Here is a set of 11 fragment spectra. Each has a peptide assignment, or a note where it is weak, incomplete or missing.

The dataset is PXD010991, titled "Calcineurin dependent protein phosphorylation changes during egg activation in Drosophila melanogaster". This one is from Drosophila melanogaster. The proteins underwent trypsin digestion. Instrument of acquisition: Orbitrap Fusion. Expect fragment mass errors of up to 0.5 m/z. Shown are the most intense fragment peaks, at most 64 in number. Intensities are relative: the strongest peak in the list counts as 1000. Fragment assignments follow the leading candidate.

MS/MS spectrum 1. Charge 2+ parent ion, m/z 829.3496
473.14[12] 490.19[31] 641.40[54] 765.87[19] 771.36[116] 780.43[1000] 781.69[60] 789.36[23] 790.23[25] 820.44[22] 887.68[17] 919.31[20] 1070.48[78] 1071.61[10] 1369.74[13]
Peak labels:
490.19: y6
771.36: y9
641.40: b7-H2O
1070.48: b14-H3PO4
780.43: prec-H3PO4++
820.44: prec-H2O++
1071.61: b14-H3PO4 isotope
Matches:
- (tmt)-GGGGGGSGGGGGGS(ph)GGGGSR, 0.30
- (tmt)-GGGGGGS(ph)GGGGGGSGGGGSR, 0.25
- (tmt)-GGGGGGSGGGGGGSGGGGS(ph)R, 0.05

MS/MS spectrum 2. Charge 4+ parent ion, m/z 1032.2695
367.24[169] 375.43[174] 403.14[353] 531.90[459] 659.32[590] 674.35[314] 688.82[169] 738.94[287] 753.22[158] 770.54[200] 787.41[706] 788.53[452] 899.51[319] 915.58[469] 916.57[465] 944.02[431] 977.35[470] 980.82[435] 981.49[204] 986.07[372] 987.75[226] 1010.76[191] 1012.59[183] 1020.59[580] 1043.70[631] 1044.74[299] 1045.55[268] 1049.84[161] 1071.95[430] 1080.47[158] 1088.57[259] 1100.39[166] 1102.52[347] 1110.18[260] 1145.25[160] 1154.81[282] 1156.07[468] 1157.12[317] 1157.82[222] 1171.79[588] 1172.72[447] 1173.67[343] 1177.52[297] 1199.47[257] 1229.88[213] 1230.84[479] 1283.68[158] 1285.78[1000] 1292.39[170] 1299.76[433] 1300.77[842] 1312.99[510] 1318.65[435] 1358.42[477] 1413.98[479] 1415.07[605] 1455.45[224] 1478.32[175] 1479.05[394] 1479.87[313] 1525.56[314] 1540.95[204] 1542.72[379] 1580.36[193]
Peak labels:
403.14: y3
659.32: y5
787.41: y6
915.58: y7
1043.70: y8
1171.79: y9
1299.76: y10
1540.95: y12
1020.59: y16++
1229.88: b18++
1478.32: b22++
986.07: b22+++
1542.72: b23++
1199.47: b27+++
770.54: y6-NH3
788.53: y6 isotope
1044.74: y8 isotope
1172.72: y9 isotope
Matches:
- (tmt)-GK(tmt)ESTDRDQPSEGIQDQQQQLQQQQQQQEVR, 0.90

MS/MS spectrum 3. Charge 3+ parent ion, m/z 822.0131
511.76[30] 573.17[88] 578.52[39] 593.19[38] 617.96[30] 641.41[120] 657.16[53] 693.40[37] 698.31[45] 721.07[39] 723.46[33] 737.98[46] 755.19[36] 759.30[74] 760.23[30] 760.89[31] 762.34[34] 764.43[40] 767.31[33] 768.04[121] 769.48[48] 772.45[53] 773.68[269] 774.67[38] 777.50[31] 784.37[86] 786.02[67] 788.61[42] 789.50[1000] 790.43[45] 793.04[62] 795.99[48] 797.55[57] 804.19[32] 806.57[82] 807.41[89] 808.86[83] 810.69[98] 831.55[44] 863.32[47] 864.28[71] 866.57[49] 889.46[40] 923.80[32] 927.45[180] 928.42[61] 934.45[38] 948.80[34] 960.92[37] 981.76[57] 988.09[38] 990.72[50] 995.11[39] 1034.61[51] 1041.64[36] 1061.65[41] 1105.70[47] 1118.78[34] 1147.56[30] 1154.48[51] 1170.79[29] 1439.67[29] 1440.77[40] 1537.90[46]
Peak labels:
573.17: y4
759.30: y5
927.45: y7
806.57: y16++
863.32: y18++
641.41: b6-H3PO4
698.31: b7-H3PO4
1154.48: b14-H3PO4
1439.67: b17-H3PO4
808.86: b18-H2O++
789.50: prec-H3PO4+++
760.23: y5 isotope
928.42: y7 isotope
Matches:
- (tmt)-GGNGGS(ph)GGGGGNGGGNNPAWNM(ox)HR, 0.90

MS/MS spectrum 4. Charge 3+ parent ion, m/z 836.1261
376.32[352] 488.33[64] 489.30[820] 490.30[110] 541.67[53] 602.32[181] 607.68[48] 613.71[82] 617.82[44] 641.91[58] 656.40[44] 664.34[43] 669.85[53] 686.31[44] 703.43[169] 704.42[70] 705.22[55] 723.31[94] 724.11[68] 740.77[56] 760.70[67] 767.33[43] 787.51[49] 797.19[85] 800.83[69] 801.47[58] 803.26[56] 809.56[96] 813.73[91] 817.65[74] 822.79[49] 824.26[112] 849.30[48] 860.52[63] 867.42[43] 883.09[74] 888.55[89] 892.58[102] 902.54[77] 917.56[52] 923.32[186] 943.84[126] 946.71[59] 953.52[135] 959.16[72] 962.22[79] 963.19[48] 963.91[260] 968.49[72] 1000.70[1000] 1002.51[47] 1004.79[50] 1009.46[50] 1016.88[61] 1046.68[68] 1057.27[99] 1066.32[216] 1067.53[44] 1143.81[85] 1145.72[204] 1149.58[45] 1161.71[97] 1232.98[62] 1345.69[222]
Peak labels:
376.32: y1
489.30: y2
602.32: y3
703.43: y4
946.71: y7
1161.71: y9
824.26: y14++
860.52: b6
917.56: b7
1046.68: b8
1145.72: b9
1345.69: b11
902.54: b16++
1066.32: b19++
1000.70: b18-H2O++
1057.27: b19-H2O++ or y19-NH3++
704.42: y4 isotope
Matches:
- (tmt)-M(ox)IQAGNGEVSITNDGATILK(tmt), 0.99

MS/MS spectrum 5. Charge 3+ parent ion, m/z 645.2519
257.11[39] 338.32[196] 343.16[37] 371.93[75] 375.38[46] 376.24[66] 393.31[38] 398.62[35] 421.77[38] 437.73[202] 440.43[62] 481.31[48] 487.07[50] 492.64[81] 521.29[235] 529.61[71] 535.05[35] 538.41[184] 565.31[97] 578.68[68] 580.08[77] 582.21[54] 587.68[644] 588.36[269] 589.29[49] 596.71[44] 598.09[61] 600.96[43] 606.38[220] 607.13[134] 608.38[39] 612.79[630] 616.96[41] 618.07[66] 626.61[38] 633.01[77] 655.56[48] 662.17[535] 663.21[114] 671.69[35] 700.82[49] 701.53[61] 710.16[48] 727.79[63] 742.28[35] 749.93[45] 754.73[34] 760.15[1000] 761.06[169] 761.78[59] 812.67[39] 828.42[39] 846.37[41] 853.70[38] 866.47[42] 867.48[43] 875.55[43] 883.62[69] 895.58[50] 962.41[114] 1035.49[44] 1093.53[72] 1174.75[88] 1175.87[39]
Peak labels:
338.32: y2
606.38: y4
760.15: y6
875.55: y7
962.41: y8
1093.53: y9
393.31: b1
1174.75: b8
565.31: y5-H3PO4
538.41: y9-H2O++
437.73: b6-H3PO4++
481.31: b7-H3PO4++
521.29: b7-H2O++
749.93: b12-H3PO4++
587.68: b9-H3PO4++ or b8++
612.79: prec-H3PO4+++
761.06: y6 isotope
1175.87: b8 isotope
Matches:
- (tmt)-YSGHS(ph)MSDPGTS(ph)YR, 0.55
- (tmt)-YS(ph)GHSMSDPGTS(ph)YR, 0.30
- (tmt)-YSGHS(ph)MSDPGT(ph)SYR, 0.05

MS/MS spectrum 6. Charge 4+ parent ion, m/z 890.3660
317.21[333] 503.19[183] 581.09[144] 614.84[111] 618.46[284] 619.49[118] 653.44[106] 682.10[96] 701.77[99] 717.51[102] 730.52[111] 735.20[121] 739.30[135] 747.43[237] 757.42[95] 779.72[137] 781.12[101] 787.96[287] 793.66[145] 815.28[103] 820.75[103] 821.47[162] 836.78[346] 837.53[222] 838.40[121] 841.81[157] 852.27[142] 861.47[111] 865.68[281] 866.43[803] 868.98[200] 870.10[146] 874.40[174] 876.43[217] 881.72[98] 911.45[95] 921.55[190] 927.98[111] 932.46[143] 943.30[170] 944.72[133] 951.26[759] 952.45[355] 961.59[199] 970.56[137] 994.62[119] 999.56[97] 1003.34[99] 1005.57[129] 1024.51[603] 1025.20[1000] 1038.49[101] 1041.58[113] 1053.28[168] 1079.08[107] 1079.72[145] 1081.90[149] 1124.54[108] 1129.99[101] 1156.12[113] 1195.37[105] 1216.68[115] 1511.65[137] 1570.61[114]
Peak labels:
317.21: y3
503.19: y5
618.46: y6
747.43: y7
876.43: y8
1005.57: y9
1511.65: y13
614.84: b7++
836.78: b11++
951.26: b13++
1024.51: b14++
1053.28: b15++
781.12: y14-H3PO4++
619.49: y6 isotope
Matches:
- (tmt)-K(tmt)PEANDDDDDVDLFGS(ph)DS(ph)EEEDGEAAR, 0.99

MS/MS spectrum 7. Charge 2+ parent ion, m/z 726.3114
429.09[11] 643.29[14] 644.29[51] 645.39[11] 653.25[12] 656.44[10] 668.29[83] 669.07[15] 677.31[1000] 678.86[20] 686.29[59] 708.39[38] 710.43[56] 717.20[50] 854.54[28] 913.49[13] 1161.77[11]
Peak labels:
710.43: y8
854.54: y10
913.49: b9
644.29: b6-H3PO4
677.31: prec-H3PO4++
717.20: prec-H2O++
645.39: b6-H3PO4 isotope
Matches:
- (tmt)-SGGS(ph)GSGGGGGSYR, 0.45
- (tmt)-S(ph)GGSGSGGGGGSYR, 0.35
- (tmt)-SGGSGS(ph)GGGGGSYR, 0.10

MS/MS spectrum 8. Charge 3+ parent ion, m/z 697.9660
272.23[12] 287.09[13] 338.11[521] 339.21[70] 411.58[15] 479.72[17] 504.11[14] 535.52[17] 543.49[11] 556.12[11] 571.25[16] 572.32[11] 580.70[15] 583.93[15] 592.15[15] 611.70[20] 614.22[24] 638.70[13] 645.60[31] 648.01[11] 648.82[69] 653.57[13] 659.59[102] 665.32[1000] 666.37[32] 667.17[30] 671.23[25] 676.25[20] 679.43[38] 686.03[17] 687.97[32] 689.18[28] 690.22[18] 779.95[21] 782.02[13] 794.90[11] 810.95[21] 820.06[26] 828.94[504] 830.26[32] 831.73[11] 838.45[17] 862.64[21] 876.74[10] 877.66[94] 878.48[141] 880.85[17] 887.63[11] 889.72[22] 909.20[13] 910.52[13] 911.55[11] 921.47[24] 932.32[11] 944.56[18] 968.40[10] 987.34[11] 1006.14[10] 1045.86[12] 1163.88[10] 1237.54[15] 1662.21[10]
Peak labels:
338.11: y2
830.26: b10
877.66: b21++
828.94: b21-H3PO4++
665.32: prec-H3PO4+++
Matches:
- (tmt)-GGGGGGSGGGGGGS(ph)GGGGSRDYR, 0.45
- (tmt)-GGGGGGSGGGGGGSGGGGS(ph)RDYR, 0.45
- (tmt)-GGGGGGS(ph)GGGGGGSGGGGSRDYR, 0.05

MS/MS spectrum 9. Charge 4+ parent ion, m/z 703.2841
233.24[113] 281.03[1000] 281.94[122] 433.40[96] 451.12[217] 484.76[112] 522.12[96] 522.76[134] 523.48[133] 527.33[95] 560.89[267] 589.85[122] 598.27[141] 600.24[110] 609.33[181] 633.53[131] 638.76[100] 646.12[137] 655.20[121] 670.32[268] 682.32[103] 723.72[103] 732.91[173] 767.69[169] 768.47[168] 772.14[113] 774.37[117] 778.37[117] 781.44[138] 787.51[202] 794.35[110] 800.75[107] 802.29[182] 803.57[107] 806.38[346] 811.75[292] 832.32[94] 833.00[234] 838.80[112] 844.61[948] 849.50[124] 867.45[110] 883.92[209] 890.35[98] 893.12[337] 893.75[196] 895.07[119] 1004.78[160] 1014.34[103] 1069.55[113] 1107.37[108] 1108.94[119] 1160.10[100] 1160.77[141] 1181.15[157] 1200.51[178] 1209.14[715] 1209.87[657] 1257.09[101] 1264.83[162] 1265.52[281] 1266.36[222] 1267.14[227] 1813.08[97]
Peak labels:
281.03: y2
451.12: y4
598.27: y5
655.20: y6
802.29: y7
638.76: b6++
832.32: b9++
890.35: b10++
1004.78: b12++
1107.37: b14++
1209.14: b16++
1265.52: b17++
589.85: b6-H3PO4++
1069.55: b13-H2O++
1160.10: b16-H3PO4++
Matches:
- (tmt)-K(tmt)PES(ph)ES(ph)EEEDDDM(ox)GFGLFD, 0.99

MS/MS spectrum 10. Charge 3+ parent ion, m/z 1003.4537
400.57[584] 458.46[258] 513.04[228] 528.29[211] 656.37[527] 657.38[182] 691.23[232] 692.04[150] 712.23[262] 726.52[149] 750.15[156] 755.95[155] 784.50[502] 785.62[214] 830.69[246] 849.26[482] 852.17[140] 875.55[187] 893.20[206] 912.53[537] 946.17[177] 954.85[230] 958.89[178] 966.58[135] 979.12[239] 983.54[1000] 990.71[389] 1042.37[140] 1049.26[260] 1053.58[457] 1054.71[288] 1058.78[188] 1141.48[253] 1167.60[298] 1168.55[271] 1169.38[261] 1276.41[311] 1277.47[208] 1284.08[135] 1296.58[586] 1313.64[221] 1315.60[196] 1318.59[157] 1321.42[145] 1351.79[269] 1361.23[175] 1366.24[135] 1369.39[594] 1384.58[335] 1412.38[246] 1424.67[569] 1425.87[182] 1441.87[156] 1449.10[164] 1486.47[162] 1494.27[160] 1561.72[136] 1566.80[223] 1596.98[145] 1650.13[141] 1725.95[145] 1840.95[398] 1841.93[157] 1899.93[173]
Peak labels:
528.29: y4
656.37: y5
784.50: y6
912.53: y7
983.54: y8
1276.41: y23++
458.46: b4
1053.58: b10
1167.60: b11
1296.58: b12
1424.67: b13
1840.95: b17
1049.26: b20++
1369.39: b25++
966.58: y8-NH3
1566.80: y14-H2O
1284.08: y25-H3PO4++
750.15: b15-H3PO4++
657.38: y5 isotope
785.62: y6 isotope
1054.71: b10 isotope
1425.87: b13 isotope
Matches:
- (tmt)-GGGGGS(ph)GSNLNEQTAEDGQAQQQQQPR, 0.55
- (tmt)-GGGGGSGS(ph)NLNEQTAEDGQAQQQQQPR, 0.45

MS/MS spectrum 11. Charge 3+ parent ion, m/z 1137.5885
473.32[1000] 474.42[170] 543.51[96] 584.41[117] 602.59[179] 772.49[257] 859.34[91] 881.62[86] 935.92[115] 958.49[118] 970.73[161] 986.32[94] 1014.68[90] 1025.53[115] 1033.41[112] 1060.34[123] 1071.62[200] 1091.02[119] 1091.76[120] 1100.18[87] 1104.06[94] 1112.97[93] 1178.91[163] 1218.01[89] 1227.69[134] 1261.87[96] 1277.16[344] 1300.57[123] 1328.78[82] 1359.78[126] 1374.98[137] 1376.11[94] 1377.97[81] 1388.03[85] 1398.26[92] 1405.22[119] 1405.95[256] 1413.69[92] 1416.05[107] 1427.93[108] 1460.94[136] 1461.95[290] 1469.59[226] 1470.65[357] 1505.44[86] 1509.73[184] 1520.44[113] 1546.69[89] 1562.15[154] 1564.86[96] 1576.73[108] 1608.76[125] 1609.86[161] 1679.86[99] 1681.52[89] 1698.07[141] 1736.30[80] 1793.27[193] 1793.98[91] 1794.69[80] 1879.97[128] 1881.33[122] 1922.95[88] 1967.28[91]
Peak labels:
473.32: y2
602.59: y3
772.49: y5
859.34: y6
958.49: y7
1071.62: y8
1470.65: y30++
543.51: b5
1879.97: b21
1091.76: b24++
1405.22: b31++
584.41: y3-H2O
1460.94: b32-H2O++
474.42: y2 isotope
Matches:
- (tmt)-GGAGAGAGASSGSGSIADFTASQSSAIVSGLEPK(tmt), 0.90